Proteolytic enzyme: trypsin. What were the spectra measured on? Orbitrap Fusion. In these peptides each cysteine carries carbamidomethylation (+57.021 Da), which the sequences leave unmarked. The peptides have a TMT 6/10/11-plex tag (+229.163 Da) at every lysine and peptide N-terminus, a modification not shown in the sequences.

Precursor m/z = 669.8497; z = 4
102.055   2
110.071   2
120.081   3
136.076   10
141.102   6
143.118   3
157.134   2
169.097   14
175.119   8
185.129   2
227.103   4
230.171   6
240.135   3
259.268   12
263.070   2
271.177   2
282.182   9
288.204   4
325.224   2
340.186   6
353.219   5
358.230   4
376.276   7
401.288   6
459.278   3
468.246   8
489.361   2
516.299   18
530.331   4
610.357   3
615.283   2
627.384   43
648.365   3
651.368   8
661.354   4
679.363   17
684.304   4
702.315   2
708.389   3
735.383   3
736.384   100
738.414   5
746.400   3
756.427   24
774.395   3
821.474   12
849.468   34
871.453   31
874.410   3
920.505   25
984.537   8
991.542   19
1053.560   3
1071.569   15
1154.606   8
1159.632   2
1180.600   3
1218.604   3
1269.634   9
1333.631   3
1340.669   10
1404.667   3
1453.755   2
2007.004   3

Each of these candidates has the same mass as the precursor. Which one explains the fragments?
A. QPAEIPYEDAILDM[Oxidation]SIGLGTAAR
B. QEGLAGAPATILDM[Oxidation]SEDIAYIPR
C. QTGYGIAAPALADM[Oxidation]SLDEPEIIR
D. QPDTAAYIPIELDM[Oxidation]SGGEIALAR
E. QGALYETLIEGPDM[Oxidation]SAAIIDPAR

Candidate C, QTGYGIAAPALADM[Oxidation]SLDEPEIIR. Matched ions (b and y): 2 for A, 2 for B, 21 for C, 2 for D and 2 for E.

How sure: 99%
Fragment matches: 102.055 -> Imm-E; 136.076 -> Imm-Y; 141.102 -> internal AP-CO; 157.134 -> internal IA-CO; 169.097 -> internal AP; 175.119 -> y1; 185.129 -> internal IA; 227.103 -> internal EP; 230.171 -> tag ion; 240.135 -> internal AAP; 263.070 -> internal DM[Oxidation]; 271.177 -> y2-NH3; 282.182 -> internal PAL; 288.204 -> y2; 340.186 -> internal PEI; 353.219 -> internal IAAP; 358.230 -> b1; 401.288 -> y3; 459.278 -> b2; 468.246 -> internal PALAD; 516.299 -> b3; 530.331 -> y4; 610.357 -> y5-NH3; 615.283 -> internal PALADM[Oxidation]; 627.384 -> y5; 651.368 -> a4; 661.354 -> b4-H2O; 679.363 -> b4; 708.389 -> a5; 736.384 -> b5; 738.414 -> y6-H2O; 756.427 -> y6; 821.474 -> a6; 849.468 -> b6; 871.453 -> y7; 920.505 -> b7; 984.537 -> y8; 991.542 -> b8; 1053.560 -> y9-H2O; 1071.569 -> y9; 1154.606 -> y10-CH4SO; 1159.632 -> b10; 1218.604 -> y10; 1269.634 -> y11-CH4SO; 1333.631 -> y11; 1340.669 -> y12-CH4SO; 1404.667 -> y12; 1453.755 -> y13-CH4SO